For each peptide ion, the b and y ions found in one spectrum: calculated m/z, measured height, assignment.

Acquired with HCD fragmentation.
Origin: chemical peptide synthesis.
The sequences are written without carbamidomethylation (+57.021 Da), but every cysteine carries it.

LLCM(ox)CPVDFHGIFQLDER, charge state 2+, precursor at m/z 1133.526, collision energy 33
175.119  220 = y1, 227.175  100 = b2, 304.162  999 = y2, 387.206  310 = b3, 419.188  170 = y3, 532.273  170 = y4,
534.241  90 = b4, 631.320  20 = y10 2+, 660.331  170 = y5, 694.272  90 = b5, 786.894  270 = y13 2+, 807.400  500 = y6,
866.909  190 = y14 2+, 890.393  30 = b7, 920.484  140 = y7, 940.427  90 = y15 2+, 977.505  779 = y8, 1005.420  30 = b8,
1020.442  190 = y16 2+, 1076.984  30 = y17 2+, 1114.564  529 = y9, 1261.632  639 = y10, 1289.548  50 = b10, 1346.569  30 = b11,
1376.659  360 = y11, 1459.653  30 = b12, 1475.728  30 = y12, 1572.781  490 = y13, 1732.811  30 = y14

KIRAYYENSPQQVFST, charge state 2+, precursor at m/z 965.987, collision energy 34
120.066  72 = y1, 207.098  205 = y2, 242.186  24 = b2, 398.287  205 = b3, 469.325  84 = b4, 519.772  60 = b8 2+,
563.288  361 = b9 2+, 581.293  36 = y5, 611.814  325 = b10 2+, 632.388  241 = b5, 675.844  710 = b11 2+, 739.873  770 = b12 2+,
789.407  349 = b13 2+, 795.451  301 = b6, 806.404  84 = y7, 862.941  108 = b14 2+, 906.457  60 = b15 2+, 924.494  493 = b7,
1038.537  590 = b8, 1125.569  999 = b9, 1222.621  72 = b10, 1350.680  457 = b11, 1478.739  253 = b12, 1577.807  108 = b13,
1689.787  36 = y14, 1724.875  24 = b14

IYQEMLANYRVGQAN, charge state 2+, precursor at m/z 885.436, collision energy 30
133.061  160 = y1, 204.098  90 = y2, 277.155  290 = b2, 405.213  370 = b3, 488.246  60 = y5, 534.256  380 = b4,
644.347  330 = y6, 665.296  170 = b5, 807.411  340 = y7, 819.409  110 = b14 2+, 921.454  529 = y8, 992.491  999 = y9,
1105.575  559 = y10, 1236.615  380 = y11, 1282.625  140 = b10, 1365.658  330 = y12, 1381.693  90 = b11, 1493.717  80 = y13

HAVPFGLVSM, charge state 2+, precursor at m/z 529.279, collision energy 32
150.058  470 = y1, 209.103  140 = b2, 237.090  749 = y2, 305.161  20 = b6 2+, 308.172  380 = b3, 336.159  60 = y3,
361.703  30 = b7 2+, 405.224  30 = b4, 454.753  40 = b9 2+, 552.293  50 = b5, 609.314  549 = b6, 722.398  999 = b7,
821.467  300 = b8, 908.499  40 = b9

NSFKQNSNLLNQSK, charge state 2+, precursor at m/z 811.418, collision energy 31
147.113  190 = y1, 202.082  410 = b2, 234.145  460 = y2, 349.151  559 = b3, 362.203  280 = y3, 476.246  889 = y4,
477.246  230 = b4, 517.257  120 = b9 2+, 589.330  539 = y5, 605.304  390 = b5, 637.347  679 = y11 2+, 694.849  60 = b12 2+,
710.881  639 = y12 2+, 719.347  170 = b6, 738.365  50 = b13 2+, 754.397  270 = y13 2+, 806.379  60 = b7, 816.457  240 = y7,
903.489  420 = y8, 920.422  90 = b8, 1017.532  899 = y9, 1033.506  180 = b9, 1145.591  999 = y10, 1146.590  599 = b10,
1260.633  130 = b11, 1273.686  440 = y11, 1388.692  70 = b12, 1420.754  80 = y12

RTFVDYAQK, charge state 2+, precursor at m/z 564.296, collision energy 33
147.113  220 = y1, 275.171  100 = y2, 310.164  10 = b5 2+, 346.208  70 = y3, 391.695  20 = b6 2+, 405.224  30 = b3,
427.214  20 = b7 2+, 504.293  80 = b4, 509.272  170 = y4, 619.320  999 = b5, 624.299  30 = y5, 782.383  490 = b6,
853.420  629 = b7, 870.436  80 = y7, 971.483  20 = y8, 981.479  250 = b8

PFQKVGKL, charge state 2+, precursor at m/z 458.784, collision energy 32
132.102  220 = y1, 245.128  470 = b2, 260.197  140 = y2, 317.218  240 = y3, 336.724  10 = y6 2+, 373.187  220 = b3,
393.237  300 = b7 2+, 410.258  160 = y7 2+, 416.287  300 = y4, 501.282  90 = b4, 544.382  450 = y5, 600.350  100 = b5,
657.372  60 = b6, 672.440  579 = y6, 819.509  999 = y7

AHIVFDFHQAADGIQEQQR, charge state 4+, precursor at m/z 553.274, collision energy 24
175.119  40 = y1, 209.103  90 = b2, 303.178  50 = y2, 322.187  70 = b3, 344.672  100 = y5 2+, 421.256  30 = b4,
431.236  130 = y3, 548.272  50 = b9 2+, 560.279  350 = y4, 568.324  10 = b5, 583.791  90 = b10 2+, 619.309  80 = b11 2+,
676.823  100 = b12 2+, 683.351  40 = b6, 688.337  380 = y5, 705.333  999 = b13 2+, 761.875  100 = b14 2+, 825.905  30 = b15 2+,
1409.660  10 = b13

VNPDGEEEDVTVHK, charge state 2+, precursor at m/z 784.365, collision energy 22
214.119  80 = b2, 284.172  30 = y2, 484.288  20 = y4, 612.262  10 = b6, 677.810  999 = y12 2+, 698.383  10 = y6,
734.831  70 = y13 2+, 956.468  20 = y8, 1142.532  30 = y10, 1354.612  100 = y12

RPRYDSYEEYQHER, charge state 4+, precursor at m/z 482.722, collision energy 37
175.119  440 = y1, 205.635  40 = b3 2+, 221.114  200 = y3 2+, 254.161  50 = b2, 287.166  20 = b4 2+, 304.162  370 = y2,
344.680  739 = b5 2+, 366.675  60 = y5 2+, 388.196  300 = b6 2+, 410.262  10 = b3, 414.179  30 = y9 3+, 431.196  20 = y6 2+,
441.220  829 = y3, 469.728  380 = b7 2+, 495.717  20 = y7 2+, 534.249  999 = b8 2+, 569.279  330 = y4, 591.261  30 = y13 3+,
598.770  939 = b9 2+, 680.302  130 = b10 2+, 688.353  30 = b5, 732.342  140 = y5, 744.331  50 = b11 2+, 861.385  60 = y6,
938.448  10 = b7, 990.428  40 = y7, 1067.490  20 = b8, 1196.533  20 = b9

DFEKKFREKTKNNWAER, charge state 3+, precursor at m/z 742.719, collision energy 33
175.119  541 = y1, 263.103  364 = b2, 304.162  52 = y2, 375.199  114 = y3, 392.145  94 = b3, 459.233  114 = y7 2+,
476.256  31 = b7 2+, 509.757  104 = y8 2+, 540.777  21 = b8 2+, 561.278  166 = y4, 573.804  73 = y9 2+, 604.825  166 = b9 2+,
638.326  83 = y10 2+, 648.335  42 = b5, 655.349  333 = b10 2+, 675.321  250 = y5, 716.376  187 = y11 2+, 719.396  177 = b11 2+,
776.418  62 = b12 2+, 789.364  531 = y6, 789.910  645 = y12 2+, 795.404  42 = b6, 833.439  62 = b13 2+, 853.958  999 = y13 2+,
917.459  198 = y7, 918.005  656 = y14 2+, 951.505  31 = b7, 982.527  458 = y15 2+, 1018.506  239 = y8, 1026.519  73 = b16 2+,
1146.601  31 = y9, 1208.642  52 = b9, 1275.644  31 = y10

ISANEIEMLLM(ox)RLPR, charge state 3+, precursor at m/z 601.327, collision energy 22
201.123  210 = b2, 386.203  10 = b4, 401.242  10 = y6 2+, 515.246  30 = b5, 523.304  40 = y8 2+, 587.825  130 = y9 2+,
644.367  170 = y10 2+, 708.889  100 = y11 2+, 765.905  240 = b13 2+, 801.429  829 = y13 2+, 844.945  999 = y14 2+

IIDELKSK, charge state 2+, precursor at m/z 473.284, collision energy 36
147.113  140 = y1, 227.175  140 = b2, 234.145  280 = y2, 342.202  60 = b3, 360.200  10 = y6 2+, 362.240  410 = y3,
416.742  20 = y7 2+, 471.245  100 = b4, 475.324  280 = y4, 604.366  280 = y5, 719.393  999 = y6, 832.477  360 = y7

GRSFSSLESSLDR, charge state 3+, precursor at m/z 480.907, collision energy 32
175.119  260 = y1, 214.130  20 = b2, 245.635  30 = y4 2+, 289.151  30 = y5 2+, 290.146  180 = y2, 301.162  10 = b3,
368.193  40 = b7 2+, 403.230  210 = y3, 448.230  50 = b4, 490.262  330 = y4, 535.262  100 = b5, 576.288  20 = b11 2+,
577.294  999 = y5, 622.294  729 = b6, 706.337  569 = y6, 735.378  340 = b7, 819.421  30 = y7, 864.421  110 = b8